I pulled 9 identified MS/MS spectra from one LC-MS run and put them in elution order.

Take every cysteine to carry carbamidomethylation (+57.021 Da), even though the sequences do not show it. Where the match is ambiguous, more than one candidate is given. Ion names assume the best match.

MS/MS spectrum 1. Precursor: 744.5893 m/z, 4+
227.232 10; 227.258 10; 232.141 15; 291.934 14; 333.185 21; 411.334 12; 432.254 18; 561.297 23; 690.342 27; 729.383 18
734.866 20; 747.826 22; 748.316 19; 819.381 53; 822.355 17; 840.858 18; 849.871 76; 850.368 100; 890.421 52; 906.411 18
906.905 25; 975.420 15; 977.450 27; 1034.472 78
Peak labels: 850.37 -> b17 2+ isotope | 1034.47 -> y10 | 849.87 -> b17 2+ | 819.38 -> y7 | 890.42 -> y8 | 690.34 -> y6 | 977.45 -> y9 | 906.91 -> b18 2+ isotope | 561.30 -> y5 | 747.83 -> b15 2+ | 333.19 -> y3 | 906.41 -> b18 2+ | 432.25 -> y4 | 840.86 -> b17-H2O 2+ | 232.14 -> y2
Best hit: EKEEAAAGEHAGGQEFGLEGSAEEEVTGR isolated at M+1 (90%)
Modified residues: none | Protein's organism: Homo sapiens

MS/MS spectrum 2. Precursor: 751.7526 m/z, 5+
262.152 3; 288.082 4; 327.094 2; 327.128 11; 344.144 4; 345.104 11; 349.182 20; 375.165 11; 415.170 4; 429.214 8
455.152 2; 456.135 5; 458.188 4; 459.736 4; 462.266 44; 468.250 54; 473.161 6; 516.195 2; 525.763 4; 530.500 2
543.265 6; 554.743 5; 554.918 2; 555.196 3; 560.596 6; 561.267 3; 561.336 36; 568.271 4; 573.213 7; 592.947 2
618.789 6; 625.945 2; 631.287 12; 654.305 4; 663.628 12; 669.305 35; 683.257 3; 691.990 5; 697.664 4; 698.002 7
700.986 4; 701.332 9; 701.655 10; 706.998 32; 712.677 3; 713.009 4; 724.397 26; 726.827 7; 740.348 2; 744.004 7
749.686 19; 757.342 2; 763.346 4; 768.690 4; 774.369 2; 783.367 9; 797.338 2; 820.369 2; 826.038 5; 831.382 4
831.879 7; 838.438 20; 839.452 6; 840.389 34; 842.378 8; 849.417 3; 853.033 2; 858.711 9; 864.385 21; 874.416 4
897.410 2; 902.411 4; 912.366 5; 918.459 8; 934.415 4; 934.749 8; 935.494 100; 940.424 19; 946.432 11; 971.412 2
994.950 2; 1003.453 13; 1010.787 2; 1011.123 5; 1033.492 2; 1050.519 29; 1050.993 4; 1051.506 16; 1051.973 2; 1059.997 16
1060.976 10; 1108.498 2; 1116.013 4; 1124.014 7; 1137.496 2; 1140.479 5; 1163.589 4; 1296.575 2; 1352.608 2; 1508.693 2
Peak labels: 935.49 -> y8 | 468.25 -> y8 2+ | 462.27 -> y4 | 561.34 -> y5 | 669.31 -> b12 2+ | 840.39 -> b15 2+ | 707.00 -> b19 3+ | 1050.52 -> y9 | 724.40 -> y6 | 864.39 -> b24 3+ | 349.18 -> y3 | 838.44 -> y7 | 749.69 -> b20 3+ | 940.42 -> b26 3+ | 1060.00 -> b19 2+ | 1003.45 -> b18 2+ | 631.29 -> b17 3+ | 946.43 -> b17 2+ | 345.10 -> GGDD internal | 327.13 -> NPD internal | 375.17 -> PNY internal | 783.37 -> b14 2+ | 701.33 -> y31 5+ | 918.46 -> y8-NH3 | 842.38 -> b8 | 1124.01 -> b20 2+ | 831.88 -> b15-NH3 2+ | 726.83 -> b13 2+ | 618.79 -> b11 2+ | 560.60 -> b15 3+ | 543.27 -> b5 | 826.04 -> b23 3+ | 1011.12 -> b28 3+ isotope | 554.74 -> b10 2+ | 344.14 -> DDL internal | 1163.59 -> y10 | 768.69 -> b21 3+ | 1050.99 -> b19-H2O 2+ | 568.27 -> PDNLQ internal | 415.17 -> b4 | 459.74 -> y8-NH3 2+ | 831.38 -> b15-H2O 2+ | 288.08 -> GDD internal | 525.76 -> y9 2+ | 262.15 -> y2 | 1010.79 -> b28 3+ | 1033.49 -> y9-NH3 | 592.95 -> b16 3+ | 994.95 -> b18-NH3 2+ | 774.37 -> b14-H2O 2+ | 1352.61 -> b25 2+ | 971.41 -> b9
Best hit: HGGYKPSDEHKTDLNPDNLQGGDDLDPNYVLSSR isolated at M+1 (85%)
Modified residues: none | Protein's organism: Homo sapiens

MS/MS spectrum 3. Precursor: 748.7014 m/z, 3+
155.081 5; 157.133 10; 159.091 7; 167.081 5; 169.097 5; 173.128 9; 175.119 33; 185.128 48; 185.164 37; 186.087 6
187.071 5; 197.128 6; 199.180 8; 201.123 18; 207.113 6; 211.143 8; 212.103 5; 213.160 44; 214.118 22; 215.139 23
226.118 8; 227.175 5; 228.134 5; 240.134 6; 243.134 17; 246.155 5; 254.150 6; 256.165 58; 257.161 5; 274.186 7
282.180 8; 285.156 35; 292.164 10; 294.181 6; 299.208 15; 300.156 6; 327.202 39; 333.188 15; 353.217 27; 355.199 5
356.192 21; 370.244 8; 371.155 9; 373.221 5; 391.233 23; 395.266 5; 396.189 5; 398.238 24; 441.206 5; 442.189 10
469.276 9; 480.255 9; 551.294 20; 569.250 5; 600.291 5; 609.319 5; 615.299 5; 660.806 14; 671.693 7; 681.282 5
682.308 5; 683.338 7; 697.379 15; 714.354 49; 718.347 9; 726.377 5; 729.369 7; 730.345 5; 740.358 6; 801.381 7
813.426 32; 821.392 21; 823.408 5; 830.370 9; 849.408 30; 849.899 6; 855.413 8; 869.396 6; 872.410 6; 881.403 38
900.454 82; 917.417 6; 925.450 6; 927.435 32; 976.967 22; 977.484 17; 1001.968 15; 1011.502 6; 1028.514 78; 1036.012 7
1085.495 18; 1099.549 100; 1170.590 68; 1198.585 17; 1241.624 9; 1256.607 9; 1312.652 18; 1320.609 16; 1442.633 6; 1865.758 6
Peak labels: 1099.55 -> y10 | 900.45 -> y8 | 1028.51 -> y9 | 1170.59 -> y11 | 256.17 -> LAA internal | 714.35 -> y6 | 327.20 -> LAAA internal | 285.16 -> AAAA internal | 175.12 -> y1 | 813.43 -> y7 | 214.12 -> AAA internal | 551.29 -> y5 | 1312.65 -> y13 | 1198.59 -> b13-H2O | 333.19 -> y3 | 1241.62 -> y12 | 480.26 -> y4 | 246.16 -> y2 | 600.29 -> b13-NH3 2+
Best hit: M(ox)CAARLAAAAAAAQSVYAFSAR (90%)
Modified residues: oxidation on M1 | Protein's organism: Homo sapiens

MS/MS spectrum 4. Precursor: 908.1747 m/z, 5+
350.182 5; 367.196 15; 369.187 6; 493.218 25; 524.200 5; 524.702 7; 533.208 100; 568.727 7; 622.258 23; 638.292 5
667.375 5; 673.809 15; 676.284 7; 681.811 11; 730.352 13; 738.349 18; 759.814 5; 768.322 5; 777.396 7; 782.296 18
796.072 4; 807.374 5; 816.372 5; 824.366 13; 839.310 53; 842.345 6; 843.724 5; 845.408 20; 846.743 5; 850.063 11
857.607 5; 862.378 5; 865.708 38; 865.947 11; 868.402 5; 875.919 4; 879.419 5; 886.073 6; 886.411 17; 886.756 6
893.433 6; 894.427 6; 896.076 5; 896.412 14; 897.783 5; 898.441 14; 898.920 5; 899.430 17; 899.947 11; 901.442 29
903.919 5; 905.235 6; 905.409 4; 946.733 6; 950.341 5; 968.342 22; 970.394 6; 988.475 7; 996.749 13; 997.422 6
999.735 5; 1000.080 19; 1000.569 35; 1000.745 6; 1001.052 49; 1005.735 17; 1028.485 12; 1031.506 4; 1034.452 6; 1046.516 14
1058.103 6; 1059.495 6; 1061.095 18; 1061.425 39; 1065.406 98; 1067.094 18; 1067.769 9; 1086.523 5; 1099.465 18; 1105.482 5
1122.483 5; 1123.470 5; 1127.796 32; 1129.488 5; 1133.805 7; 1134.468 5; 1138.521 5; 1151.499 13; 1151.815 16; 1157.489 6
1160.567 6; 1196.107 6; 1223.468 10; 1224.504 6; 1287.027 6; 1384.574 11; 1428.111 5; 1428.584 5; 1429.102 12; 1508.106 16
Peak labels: 533.21 -> y9 2+ | 1065.41 -> y9 | 839.31 -> y7 | 493.22 -> y4 | 622.26 -> y5 | 968.34 -> y8 | 782.30 -> y6 | 1429.10 -> b24 2+ | 1223.47 -> y11 | 1067.77 -> b27 3+ | 568.73 -> y10 2+ | 524.70 -> y9-NH3 2+ | 1058.10 -> y28 3+ | 1157.49 -> b9 | 1129.49 -> a9 | 1134.47 -> b29 3+ | 524.20 -> y9-H2O 2+ | 950.34 -> y8-H2O
Best hit: (ac)-PDFCPLQCPAHSHYELCGDSCPVSCPSLSAPEGCESACR (90%)
Modified residues: acetylation on the N-terminus | Protein's organism: Homo sapiens

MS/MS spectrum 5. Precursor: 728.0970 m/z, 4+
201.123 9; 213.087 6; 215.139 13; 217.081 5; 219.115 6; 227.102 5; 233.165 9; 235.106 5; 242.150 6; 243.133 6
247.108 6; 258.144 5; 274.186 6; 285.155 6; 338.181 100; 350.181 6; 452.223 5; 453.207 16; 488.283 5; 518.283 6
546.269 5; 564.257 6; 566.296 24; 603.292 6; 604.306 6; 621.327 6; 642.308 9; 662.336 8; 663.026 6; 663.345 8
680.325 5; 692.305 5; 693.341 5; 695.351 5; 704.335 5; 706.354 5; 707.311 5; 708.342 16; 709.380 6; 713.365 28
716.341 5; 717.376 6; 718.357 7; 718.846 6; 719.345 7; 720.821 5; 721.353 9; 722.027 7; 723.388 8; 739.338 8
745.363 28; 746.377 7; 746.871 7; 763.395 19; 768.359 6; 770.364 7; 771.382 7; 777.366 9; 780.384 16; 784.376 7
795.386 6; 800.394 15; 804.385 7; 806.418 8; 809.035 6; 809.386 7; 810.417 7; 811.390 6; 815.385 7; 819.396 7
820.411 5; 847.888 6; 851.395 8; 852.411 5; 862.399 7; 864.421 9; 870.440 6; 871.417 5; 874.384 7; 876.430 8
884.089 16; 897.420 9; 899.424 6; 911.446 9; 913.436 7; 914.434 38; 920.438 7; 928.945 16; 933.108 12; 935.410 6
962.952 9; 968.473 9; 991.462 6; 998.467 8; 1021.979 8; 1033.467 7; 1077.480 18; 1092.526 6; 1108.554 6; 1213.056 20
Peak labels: 338.18 -> y2 | 914.43 -> y7 | 713.37 -> y5 | 566.30 -> y4 | 1213.06 -> y21 2+ | 1077.48 -> y18 2+ | 453.21 -> y3 | 800.39 -> y6 | 642.31 -> b18 3+ | 897.42 -> y7-NH3 | 962.95 -> b18 2+ | 998.47 -> b19 2+ | 809.04 -> y21 3+ | 285.16 -> b3 | 258.14 -> SIG internal | 720.82 -> y12-H2O 2+
Best hit: LGNSIGTLTAHDRDEENTANSFLN(deam)YR (90%)
Modified residues: deamidation on N24 | Protein's organism: Homo sapiens

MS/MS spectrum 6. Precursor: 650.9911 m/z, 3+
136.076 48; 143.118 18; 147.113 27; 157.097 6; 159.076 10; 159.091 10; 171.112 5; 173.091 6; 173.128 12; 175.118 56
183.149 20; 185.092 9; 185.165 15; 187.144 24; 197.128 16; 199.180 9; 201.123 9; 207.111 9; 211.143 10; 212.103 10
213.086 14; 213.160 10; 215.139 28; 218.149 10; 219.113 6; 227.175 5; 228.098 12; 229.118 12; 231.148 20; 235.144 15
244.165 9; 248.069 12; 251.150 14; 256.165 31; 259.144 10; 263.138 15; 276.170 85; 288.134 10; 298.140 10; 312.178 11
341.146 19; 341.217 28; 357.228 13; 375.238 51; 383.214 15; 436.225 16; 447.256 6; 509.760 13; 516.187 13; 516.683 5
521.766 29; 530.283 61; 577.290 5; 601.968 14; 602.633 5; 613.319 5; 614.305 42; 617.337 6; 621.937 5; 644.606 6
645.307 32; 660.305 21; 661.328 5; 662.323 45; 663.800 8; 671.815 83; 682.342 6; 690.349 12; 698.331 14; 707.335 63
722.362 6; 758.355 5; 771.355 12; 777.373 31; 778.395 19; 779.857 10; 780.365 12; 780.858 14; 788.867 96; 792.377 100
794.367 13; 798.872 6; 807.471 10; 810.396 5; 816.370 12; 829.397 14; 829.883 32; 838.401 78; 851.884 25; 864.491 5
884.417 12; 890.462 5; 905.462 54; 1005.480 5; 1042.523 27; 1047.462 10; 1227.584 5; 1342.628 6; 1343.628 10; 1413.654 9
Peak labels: 792.38 -> y6 | 788.87 -> y13 2+ | 276.17 -> b2 | 671.82 -> y11 2+ | 838.40 -> y14 2+ | 707.34 -> y12 2+ | 530.28 -> y4 | 175.12 -> y1 | 905.46 -> y7 | 375.24 -> b3 | 136.08 -> Imm-Y | 614.31 -> y10 2+ | 829.88 -> y14-NH3 2+ | 645.31 -> y5 | 521.77 -> y8 2+ | 1042.52 -> y8 | 263.14 -> VY internal | 235.14 -> VY-CO internal | 383.21 -> y3 | 601.97 -> y15 3+ | 251.15 -> HL internal | 829.40 -> y14-H2O 2+ | 698.33 -> y12-H2O 2+ | 357.23 -> b3-H2O | 780.37 -> y13-H2O 2+ isotope | 312.18 -> y2 | 259.14 -> b2-NH3 | 779.86 -> y13-H2O 2+ | 1413.65 -> y12 | 219.11 -> FA internal | 1342.63 -> y11
Best hit: FKVYAN(deam)GQHLFDFAHR (99%)
Modified residues: deamidation on N6 | Protein's organism: Homo sapiens

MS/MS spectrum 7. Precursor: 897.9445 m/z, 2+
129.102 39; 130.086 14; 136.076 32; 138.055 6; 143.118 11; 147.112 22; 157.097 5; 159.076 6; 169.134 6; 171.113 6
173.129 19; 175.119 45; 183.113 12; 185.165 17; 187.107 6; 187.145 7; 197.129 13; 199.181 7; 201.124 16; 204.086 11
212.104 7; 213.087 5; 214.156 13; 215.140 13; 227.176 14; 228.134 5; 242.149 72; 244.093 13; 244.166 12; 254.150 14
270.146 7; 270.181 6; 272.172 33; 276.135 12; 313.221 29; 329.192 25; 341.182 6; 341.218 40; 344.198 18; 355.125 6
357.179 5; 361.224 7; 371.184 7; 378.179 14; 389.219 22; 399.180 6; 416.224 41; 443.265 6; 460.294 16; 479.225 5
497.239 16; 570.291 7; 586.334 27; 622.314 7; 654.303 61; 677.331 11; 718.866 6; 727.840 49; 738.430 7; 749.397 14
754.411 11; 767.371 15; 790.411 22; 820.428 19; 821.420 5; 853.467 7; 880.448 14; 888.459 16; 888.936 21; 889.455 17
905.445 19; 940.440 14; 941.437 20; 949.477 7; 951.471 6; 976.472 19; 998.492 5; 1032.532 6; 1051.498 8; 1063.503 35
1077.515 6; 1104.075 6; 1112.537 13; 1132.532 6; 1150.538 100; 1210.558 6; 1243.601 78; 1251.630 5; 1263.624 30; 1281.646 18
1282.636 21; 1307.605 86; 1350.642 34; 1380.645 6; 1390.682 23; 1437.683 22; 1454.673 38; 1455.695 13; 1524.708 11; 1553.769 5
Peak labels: 1307.61 -> y12 | 1243.60 -> y12-CH4SO | 242.15 -> b3 | 654.30 -> y12 2+ | 727.84 -> y13 2+ | 175.12 -> y1 | 416.22 -> y4 | 341.22 -> b4 | 1454.67 -> y13 | 136.08 -> Imm-Y | 313.22 -> a4 | 586.33 -> y6 | 329.19 -> y3 | 1390.68 -> y13-CH4SO | 888.94 -> precursor-H2O 2+ | 820.43 -> y8 | 344.20 -> VFP internal | 749.40 -> y7 | 214.16 -> a3 | 949.48 -> y9 | 270.18 -> GLV internal | 1210.56 -> y11 | 341.18 -> VSPG internal
Best hit: AGLVFPNM(ox)EAYAVSPGR (98%)
Modified residues: oxidation on M8 | Protein's organism: Homo sapiens

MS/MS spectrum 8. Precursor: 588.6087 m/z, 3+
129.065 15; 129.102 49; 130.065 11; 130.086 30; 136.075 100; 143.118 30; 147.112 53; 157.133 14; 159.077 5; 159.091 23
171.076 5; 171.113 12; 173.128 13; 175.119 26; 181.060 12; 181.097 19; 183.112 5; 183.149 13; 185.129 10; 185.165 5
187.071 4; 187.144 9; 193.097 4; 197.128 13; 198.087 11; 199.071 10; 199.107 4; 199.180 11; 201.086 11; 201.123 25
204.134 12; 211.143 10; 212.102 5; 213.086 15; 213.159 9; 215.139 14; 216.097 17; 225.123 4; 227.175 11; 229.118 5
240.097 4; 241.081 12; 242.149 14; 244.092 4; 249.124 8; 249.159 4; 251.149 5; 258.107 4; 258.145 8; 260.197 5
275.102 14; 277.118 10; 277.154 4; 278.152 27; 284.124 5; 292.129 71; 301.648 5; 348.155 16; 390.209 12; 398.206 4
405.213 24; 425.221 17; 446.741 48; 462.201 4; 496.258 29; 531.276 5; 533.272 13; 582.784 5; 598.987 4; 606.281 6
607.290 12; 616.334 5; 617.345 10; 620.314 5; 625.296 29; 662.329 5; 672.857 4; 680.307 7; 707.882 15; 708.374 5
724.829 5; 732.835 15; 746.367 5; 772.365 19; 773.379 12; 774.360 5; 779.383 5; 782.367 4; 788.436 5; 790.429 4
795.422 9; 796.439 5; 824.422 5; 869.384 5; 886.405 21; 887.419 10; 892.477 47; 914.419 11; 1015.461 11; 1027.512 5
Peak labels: 136.08 -> Imm-Y | 292.13 -> b2 | 147.11 -> y1 | 129.10 -> y1-H2O | 130.09 -> y1-NH3 | 625.30 -> y5 | 496.26 -> y4 | 278.15 -> y2 | 405.21 -> b3 | 886.41 -> y7 | 772.37 -> y6 | 425.22 -> y3 | 348.16 -> FEA internal | 275.10 -> b2-NH3 | 533.27 -> b4 | 607.29 -> y5-H2O | 1015.46 -> y8 | 869.38 -> y7-NH3 | 462.20 -> NFEA internal
Best hit: YQLQSQENFEAFMK isolated at M+1 (90%)
Modified residues: none | Protein's organism: Homo sapiens

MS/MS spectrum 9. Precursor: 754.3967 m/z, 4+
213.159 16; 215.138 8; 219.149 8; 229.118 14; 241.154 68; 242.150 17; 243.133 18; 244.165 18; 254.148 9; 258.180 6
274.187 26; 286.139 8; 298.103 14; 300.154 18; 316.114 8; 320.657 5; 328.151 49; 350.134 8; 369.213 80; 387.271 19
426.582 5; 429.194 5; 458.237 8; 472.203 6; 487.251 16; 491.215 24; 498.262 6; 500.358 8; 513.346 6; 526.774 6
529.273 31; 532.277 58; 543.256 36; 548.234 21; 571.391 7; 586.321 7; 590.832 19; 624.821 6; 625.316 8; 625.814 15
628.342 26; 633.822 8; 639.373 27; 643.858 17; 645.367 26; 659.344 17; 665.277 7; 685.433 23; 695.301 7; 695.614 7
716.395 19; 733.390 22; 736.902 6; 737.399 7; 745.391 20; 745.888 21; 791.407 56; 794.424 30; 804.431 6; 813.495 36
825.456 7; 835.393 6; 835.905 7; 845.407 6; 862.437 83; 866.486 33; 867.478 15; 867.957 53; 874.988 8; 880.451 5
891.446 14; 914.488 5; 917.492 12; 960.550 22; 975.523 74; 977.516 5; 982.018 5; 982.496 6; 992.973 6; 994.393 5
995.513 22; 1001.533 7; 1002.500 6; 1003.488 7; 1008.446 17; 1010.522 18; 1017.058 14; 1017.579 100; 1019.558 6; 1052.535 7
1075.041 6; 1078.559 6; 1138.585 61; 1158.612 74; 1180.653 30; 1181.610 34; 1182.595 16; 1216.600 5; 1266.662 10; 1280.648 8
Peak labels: 1158.61 -> y11 | 867.96 -> y16 2+ | 543.26 -> b5 | 1181.61 -> b11 | 866.49 -> b8 | 794.42 -> y15 2+ | 491.22 -> EVFD internal | 733.39 -> y6 | 995.51 -> b9 | 244.17 -> y2 | 300.15 -> LEG internal | 1010.52 -> y19 2+ | 643.86 -> y12 2+ | 487.25 -> y4 | 891.45 -> y8 | 298.10 -> EGE-H2O internal | 917.49 -> y17 2+ | 286.14 -> GEV internal | 350.13 -> FDS internal | 316.11 -> EGE internal | 1280.65 -> b12 | 737.40 -> y14 2+ isotope | 1001.53 -> y19-H2O 2+ | 586.32 -> y5 | 1052.54 -> b10 | 736.90 -> y14 2+ | 1075.04 -> y20 2+ | 804.43 -> y7 | 977.52 -> b18 2+ | 982.02 -> y18 2+
Best hit: M(ox)PGQLPILEGEVFDSVKPGLSAFVDQPK (99%)
Modified residues: oxidation on M1 | Protein's organism: Homo sapiens

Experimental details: The sample under study is from Homo sapiens. The study asks how the preservation method of human colon mucosal biopsies affects quantitative proteome results. Biopsies from two healthy participants were snap frozen, stored in RNAlater, or formalin-fixed and paraffin-embedded either immediately or after 30 min at room temperature. Three biopsies per method and participant were analysed by label-free proteomics. Recorded for this sample: material: colon mucosal biopsy (sigmoid colon); clinical group: healthy; treatment: formalin-fixed paraffin-embedded; time: 0 min before stabilization; method: label-free nanoLC-MS/MS, Q Exactive Plus, positive HCD. Protein digestion was performed with trypsin. These are HCD spectra.